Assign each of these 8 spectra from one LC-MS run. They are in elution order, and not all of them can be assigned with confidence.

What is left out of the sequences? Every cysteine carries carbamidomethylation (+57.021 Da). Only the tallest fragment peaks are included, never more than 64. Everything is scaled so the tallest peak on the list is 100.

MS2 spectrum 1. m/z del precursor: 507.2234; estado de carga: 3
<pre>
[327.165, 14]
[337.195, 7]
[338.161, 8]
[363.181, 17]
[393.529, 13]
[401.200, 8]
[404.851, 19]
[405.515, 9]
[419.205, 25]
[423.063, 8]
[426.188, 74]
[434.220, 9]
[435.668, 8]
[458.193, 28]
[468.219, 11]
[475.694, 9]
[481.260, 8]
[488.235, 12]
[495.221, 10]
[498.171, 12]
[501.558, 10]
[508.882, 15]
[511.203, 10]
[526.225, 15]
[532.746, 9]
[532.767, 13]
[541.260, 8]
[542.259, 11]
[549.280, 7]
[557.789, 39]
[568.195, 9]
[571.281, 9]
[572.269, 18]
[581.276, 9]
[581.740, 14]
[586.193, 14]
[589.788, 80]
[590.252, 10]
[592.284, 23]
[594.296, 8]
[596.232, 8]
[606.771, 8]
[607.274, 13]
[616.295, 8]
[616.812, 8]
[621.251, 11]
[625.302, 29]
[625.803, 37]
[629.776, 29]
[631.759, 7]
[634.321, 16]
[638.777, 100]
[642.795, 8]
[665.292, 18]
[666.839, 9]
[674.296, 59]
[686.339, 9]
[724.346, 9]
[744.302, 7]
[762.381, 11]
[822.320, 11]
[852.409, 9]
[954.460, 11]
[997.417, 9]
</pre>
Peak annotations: y3 +PM[+15.9949]R = 419.205 | y6 +HVS[+79.9663] = 822.320 | y7(2+) +Q = 475.694 | y8(2+) +T = 526.225 | y9(2+) +Q = 590.252 | y10(2+) +P = 638.777 | y10(3+) = 426.188 | y11(2+) +A = 674.296 | y4-H3PO4 = 488.235 | y4-H2O = 568.195 | y6-H3PO4 = 724.346 | y7-H3PO4 = 852.409 | y9-H3PO4(2+) = 541.260 | y9-NH3(2+) = 581.740 | y10-H3PO4(2+) = 589.788 | y10-H2O(2+) = 629.776 | y11-H3PO4(2+) = 625.302 | y11-H2O(2+) = 665.292 | p-NH3(3+) = 501.558 | internal PQT = 327.165 | internal PQTQH = 592.284 | y11-H3PO4(2+) iso1 = 625.803
Candidate: ATAPQTQHVS[+79.9663]PM[+15.9949]R
Conf.: 0.99
Other contenders: n/a
Mass error: -10.9 ppm; From protein: Elongation factor 1-delta (EEF1D, P29692)

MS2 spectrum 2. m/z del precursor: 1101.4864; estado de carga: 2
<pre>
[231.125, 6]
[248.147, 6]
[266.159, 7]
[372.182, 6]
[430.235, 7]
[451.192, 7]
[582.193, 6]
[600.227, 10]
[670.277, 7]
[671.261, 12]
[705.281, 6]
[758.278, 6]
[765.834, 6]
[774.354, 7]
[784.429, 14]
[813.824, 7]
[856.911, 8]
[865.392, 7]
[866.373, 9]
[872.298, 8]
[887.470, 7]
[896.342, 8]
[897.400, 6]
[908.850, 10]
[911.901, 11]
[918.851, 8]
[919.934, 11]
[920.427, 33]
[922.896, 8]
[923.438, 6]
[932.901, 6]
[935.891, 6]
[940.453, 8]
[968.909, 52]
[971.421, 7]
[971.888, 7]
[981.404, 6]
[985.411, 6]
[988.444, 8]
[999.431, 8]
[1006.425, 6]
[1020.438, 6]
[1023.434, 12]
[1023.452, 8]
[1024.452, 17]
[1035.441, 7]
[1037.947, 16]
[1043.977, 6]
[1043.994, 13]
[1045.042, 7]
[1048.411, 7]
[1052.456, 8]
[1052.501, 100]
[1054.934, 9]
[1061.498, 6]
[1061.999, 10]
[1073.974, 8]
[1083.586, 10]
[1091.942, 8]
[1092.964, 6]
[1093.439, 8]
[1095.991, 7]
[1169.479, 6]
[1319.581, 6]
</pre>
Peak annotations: y22(2+) = 968.909 | b2 +KH = 266.159 | b9 = 865.392 | b11 +AS = 1023.452 | b22(2+) = 971.888 | y10-H3PO4 = 784.429 | y15-H2O = 1319.581 | y22-H3PO4(2+) = 919.934 | y23-H3PO4(2+) = 988.444 | b2-H2O = 248.147 | b11-NH3 = 1006.425 | b22-H3PO4(2+) = 922.896 | p-H3PO4(2+) = 1052.501 | p-NH3(2+) = 1092.964
Candidate: KHPGGGESDASPEAGS[+79.9663]GGGGVALK
Conf.: 0.85
Other contenders: n/a
Mass error: -7.6 ppm; From protein: Large neutral amino acids transporter small subunit 2 (SLC7A8, Q9UHI5)

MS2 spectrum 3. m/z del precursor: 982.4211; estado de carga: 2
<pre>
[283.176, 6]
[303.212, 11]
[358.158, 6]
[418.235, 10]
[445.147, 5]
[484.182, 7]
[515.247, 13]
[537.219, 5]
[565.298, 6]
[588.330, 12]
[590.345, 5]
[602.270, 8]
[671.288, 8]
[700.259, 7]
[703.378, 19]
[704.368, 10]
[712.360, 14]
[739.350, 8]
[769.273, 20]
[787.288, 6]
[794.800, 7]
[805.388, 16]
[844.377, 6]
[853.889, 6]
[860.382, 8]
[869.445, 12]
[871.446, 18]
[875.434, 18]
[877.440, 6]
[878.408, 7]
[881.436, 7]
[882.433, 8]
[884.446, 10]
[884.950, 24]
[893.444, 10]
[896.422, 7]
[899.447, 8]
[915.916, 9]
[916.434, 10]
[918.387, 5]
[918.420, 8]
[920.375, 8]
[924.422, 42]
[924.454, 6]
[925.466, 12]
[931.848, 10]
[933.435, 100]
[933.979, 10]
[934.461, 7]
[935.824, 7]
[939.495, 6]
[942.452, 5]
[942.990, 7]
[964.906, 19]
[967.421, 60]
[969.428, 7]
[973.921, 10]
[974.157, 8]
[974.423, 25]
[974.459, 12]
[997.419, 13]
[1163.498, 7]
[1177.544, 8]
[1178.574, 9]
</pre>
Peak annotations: y2 +RK = 303.212 | y3 +D = 418.235 | y6 +PTS = 703.378 | y8 +PS[+79.9663] = 967.421 | y10 +PI = 1177.544 | b4 = 484.182 | b6 +ES = 700.259 | b7 +S = 787.288 | b9 +PI = 997.419 | y8-H3PO4 = 869.445 | b5-H3PO4 = 515.247 | b6-H3PO4 = 602.270 | b7-H2O = 769.273 | b9-H3PO4 = 899.447 | b11-H3PO4 = 1163.498 | b16-H3PO4(2+) = 860.382 | a9 = 969.428 | p-H3PO4(2+) = 933.435 | p-NH3(2+) = 973.921
Candidate: TSS[+79.9663]KESSPIPS[+79.9663]PTSDRK
Conf.: 0.30
Other contenders: TS[+79.9663]SKESSPIPS[+79.9663]PTSDRK (prob. 0.25); TSSKES[+79.9663]SPIPS[+79.9663]PTSDRK (prob. 0.20); TSSKESS[+79.9663]PIPS[+79.9663]PTSDRK (prob. 0.10)
Too few site-determining ions to place the modification firmly.
From protein: Spectrin beta chain, non-erythrocytic 1 (SPTBN1, Q01082)

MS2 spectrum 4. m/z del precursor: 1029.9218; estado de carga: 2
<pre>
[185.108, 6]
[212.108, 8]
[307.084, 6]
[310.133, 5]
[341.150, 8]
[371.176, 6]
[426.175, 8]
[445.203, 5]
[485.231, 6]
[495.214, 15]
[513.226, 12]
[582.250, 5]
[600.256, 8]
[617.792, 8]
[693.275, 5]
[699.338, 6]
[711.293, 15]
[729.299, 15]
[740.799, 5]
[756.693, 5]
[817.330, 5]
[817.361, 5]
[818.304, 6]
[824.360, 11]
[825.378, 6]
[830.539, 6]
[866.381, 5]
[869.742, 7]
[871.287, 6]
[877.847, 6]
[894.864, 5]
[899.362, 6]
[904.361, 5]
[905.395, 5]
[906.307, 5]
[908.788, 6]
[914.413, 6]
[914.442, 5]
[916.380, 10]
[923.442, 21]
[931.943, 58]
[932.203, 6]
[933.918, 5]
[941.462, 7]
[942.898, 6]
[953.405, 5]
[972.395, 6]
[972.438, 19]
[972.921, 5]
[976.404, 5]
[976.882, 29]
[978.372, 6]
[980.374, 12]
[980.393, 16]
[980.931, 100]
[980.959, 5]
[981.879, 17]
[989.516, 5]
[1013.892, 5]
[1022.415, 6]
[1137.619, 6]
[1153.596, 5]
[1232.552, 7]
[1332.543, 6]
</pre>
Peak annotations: y6 = 824.360 | y7 +E = 953.405 | y16(2+) = 972.921 | b3 +NPE = 341.150 | b5 +TA = 513.226 | b6 +S = 600.256 | b7 +E = 729.299 | b12 = 1332.543 | y8-H3PO4 = 1022.415 | y10-H3PO4 = 1232.552 | b5-H2O = 495.214 | b6-H2O = 582.250 | b7-H2O = 711.293 | a5 = 485.231 | p-H3PO4(2+) = 980.931
Candidate: NPETASEPLS[+79.9663]EPES[+79.9663]QRK
Conf.: 0.99
Other contenders: n/a
Mass error: -2.6 ppm; From protein: Mitoguardin 2 (MIGA2, Q7L4E1)

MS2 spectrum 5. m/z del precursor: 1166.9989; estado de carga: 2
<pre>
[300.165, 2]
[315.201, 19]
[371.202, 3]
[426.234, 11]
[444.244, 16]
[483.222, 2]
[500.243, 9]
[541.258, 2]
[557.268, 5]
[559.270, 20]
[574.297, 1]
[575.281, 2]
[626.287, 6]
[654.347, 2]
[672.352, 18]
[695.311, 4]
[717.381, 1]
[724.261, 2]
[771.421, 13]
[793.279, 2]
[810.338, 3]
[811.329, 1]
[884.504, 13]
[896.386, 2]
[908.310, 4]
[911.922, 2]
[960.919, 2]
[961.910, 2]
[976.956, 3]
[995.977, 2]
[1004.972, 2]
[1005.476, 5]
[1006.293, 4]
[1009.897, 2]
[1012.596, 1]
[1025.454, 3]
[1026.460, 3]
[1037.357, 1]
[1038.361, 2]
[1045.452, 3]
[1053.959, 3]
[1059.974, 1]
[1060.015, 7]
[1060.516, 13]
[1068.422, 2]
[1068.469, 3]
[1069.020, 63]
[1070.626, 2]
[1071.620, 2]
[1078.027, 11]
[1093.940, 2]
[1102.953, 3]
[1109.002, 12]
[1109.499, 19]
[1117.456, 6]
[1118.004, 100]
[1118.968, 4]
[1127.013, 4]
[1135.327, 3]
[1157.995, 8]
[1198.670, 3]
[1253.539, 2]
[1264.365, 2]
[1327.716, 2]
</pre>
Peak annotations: y3 +PAK = 315.201 | y4 +E = 444.244 | y5 +D = 559.270 | y6 +I = 672.352 | y7 +V = 771.421 | y8 +L = 884.504 | y9 +K = 1012.596 | y11 +EG = 1198.670 | y20(2+) = 1102.953 | b3 +KGN = 300.165 | b4 +A = 371.202 | b5 +E = 500.243 | b6 +G = 557.268 | b7 +S[+79.9663] = 724.261 | b9 +S[+79.9663]D = 1006.293 | b10 +E = 1135.327 | b11 +E = 1264.365 | b18(2+) = 1009.897 | b20(2+) +PA = 1093.940 | y4-H2O = 426.234 | y5-H2O = 541.258 | y6-H2O = 654.347 | y19-H3PO4(2+) = 1025.454 | y20-H3PO4(2+) = 1053.959 | b5-NH3 = 483.222 | b7-H3PO4 = 626.287 | b8-H3PO4 = 793.279 | b9-H3PO4 = 908.310 | b10-H3PO4 = 1037.357 | b17-H3PO4(2+) = 896.386 | p-H3PO4(2+) = 1118.004 | p-H2O(2+) = 1157.995 | b10-H3PO4 iso1 = 1038.361
Candidate: KGNAEGS[+79.9663]S[+79.9663]DEEGKLVIDEPAK
Conf.: 0.99
Other contenders: n/a
Mass error: -1.7 ppm; From protein: Hepatoma-derived growth factor (HDGF, P51858)

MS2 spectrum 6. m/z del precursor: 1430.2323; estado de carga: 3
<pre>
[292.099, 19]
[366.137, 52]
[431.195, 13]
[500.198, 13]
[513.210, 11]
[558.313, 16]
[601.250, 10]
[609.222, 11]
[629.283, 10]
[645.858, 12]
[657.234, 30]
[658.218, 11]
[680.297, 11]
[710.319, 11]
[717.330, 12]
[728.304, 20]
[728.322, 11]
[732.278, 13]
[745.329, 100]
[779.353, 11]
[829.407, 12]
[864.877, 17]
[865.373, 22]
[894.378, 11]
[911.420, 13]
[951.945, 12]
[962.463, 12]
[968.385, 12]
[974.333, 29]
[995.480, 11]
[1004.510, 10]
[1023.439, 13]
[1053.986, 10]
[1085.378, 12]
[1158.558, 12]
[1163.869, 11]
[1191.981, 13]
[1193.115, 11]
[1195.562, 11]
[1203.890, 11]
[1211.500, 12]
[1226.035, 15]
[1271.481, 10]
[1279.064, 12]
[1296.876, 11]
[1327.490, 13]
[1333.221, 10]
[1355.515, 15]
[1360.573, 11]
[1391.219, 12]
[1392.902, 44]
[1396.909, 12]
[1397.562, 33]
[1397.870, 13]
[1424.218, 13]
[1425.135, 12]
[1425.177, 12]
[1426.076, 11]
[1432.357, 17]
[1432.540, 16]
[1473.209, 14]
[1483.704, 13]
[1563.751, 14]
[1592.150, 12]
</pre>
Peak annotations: y8 = 974.333 | y28(2+) = 1592.150 | b7 = 745.329 | b23(2+) = 1226.035 | y9-H3PO4 = 1023.439 | b7-NH3 = 728.304 | b9-H3PO4 = 911.420 | b20-H3PO4(2+) = 1004.510 | p-H3PO4(3+) = 1397.562 | p-H2O(3+) = 1424.218
Candidate: VESSENVPS[+79.9663]PTHPPVVINAADDDEDDDDQFSEEGDET[+79.9663]K
Conf.: 0.40
Other contenders: VESSENVPS[+79.9663]PTHPPVVINAADDDEDDDDQFS[+79.9663]EEGDETK (prob. 0.15)
Too few site-determining ions to place the modification firmly.

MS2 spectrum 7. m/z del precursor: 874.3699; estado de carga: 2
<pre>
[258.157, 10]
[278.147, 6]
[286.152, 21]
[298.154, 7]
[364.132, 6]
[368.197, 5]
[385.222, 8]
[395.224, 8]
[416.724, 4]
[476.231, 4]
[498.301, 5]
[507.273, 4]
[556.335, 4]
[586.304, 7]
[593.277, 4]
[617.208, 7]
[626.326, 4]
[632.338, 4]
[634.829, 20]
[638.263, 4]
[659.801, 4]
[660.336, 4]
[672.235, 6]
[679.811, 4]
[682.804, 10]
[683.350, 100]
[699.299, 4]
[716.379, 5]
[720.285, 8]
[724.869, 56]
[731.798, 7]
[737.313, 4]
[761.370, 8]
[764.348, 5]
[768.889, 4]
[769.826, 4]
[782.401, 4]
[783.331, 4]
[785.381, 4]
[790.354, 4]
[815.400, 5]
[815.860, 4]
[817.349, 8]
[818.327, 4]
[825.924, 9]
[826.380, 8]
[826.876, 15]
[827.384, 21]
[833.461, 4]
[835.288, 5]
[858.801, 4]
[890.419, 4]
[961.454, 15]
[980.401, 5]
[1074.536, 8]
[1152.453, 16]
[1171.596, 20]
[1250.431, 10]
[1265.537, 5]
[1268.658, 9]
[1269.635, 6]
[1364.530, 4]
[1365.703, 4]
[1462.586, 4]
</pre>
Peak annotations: y6 = 672.235 | y7 +Y = 835.288 | y11 = 1250.431 | y13 +VI = 1462.586 | y13(2+) = 731.798 | b2 +WV = 286.152 | b3 +V = 385.222 | b4 +I = 498.301 | y7-H3PO4 = 737.313 | y9-H3PO4 = 980.401 | y11-H3PO4 = 1152.453 | y11-NH3(2+) = 617.208 | y12-H3PO4 = 1265.537 | y13-H3PO4(2+) = 682.804 | a2 = 258.157
Candidate: WVVIGDENYGEGS[+79.9663]SR
Conf.: 0.50
Other contenders: WVVIGDENYGEGSS[+79.9663]R (prob. 0.40)
Too few site-determining ions to place the modification firmly.
From protein: Aconitate hydratase, mitochondrial (ACO2, Q99798)

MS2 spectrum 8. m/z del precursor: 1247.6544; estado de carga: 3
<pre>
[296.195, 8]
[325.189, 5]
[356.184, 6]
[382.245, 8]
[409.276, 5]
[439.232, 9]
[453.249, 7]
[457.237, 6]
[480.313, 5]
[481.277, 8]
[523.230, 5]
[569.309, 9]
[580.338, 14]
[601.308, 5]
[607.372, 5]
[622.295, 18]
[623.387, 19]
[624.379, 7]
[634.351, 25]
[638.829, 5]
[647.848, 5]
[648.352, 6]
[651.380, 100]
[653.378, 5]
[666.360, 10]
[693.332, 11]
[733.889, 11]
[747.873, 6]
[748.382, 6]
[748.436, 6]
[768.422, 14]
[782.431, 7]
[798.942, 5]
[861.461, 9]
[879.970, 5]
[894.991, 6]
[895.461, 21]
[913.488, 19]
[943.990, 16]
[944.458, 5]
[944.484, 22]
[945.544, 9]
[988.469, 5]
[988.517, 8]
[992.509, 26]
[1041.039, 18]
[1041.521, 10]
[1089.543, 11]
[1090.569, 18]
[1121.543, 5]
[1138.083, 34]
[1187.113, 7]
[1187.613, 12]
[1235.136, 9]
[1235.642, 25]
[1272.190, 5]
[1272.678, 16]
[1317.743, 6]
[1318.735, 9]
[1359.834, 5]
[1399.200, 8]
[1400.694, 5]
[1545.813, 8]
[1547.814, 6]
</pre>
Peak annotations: y6 = 648.352 | y9 +PPA = 913.488 | y13 = 1317.743 | y17(2+) = 895.461 | y18(2+) +P = 943.990 | y19(2+) +P = 992.509 | y20(2+) +P = 1041.039 | y22(2+) +PP = 1138.083 | y24(2+) +PP = 1235.136 | y27(2+) +PCA = 1399.200 | y30(2+) +PPV = 1545.813 | b5 = 481.277 | b6 +V = 580.338 | b7 +A = 651.380 | b8 +P = 748.436 | b13 = 1272.678 | y18-H3PO4(2+) = 894.991 | b7-NH3 = 634.351 | a7 = 623.387 | internal PVV = 296.195 | internal NLP = 325.189 | internal PCAPP = 523.230 | y18(2+) iso1 = 944.484 | y24(2+) iso1 = 1235.642 | y13 iso1 = 1318.735
Candidate: GNLPVVAPPVPCAPPPPPPPPPPT[+79.9663]PPPLPPASVLSDK
Conf.: 0.90
Other contenders: n/a
Mass error: -1.0 ppm; From protein: WAS/WASL-interacting protein family member 3 (WIPF3, A6NGB9)

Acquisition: The sample was taken from Homo sapiens. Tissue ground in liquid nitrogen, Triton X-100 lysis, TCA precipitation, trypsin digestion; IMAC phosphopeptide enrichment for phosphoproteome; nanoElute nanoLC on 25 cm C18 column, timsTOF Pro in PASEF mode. Enzyme: trypsin.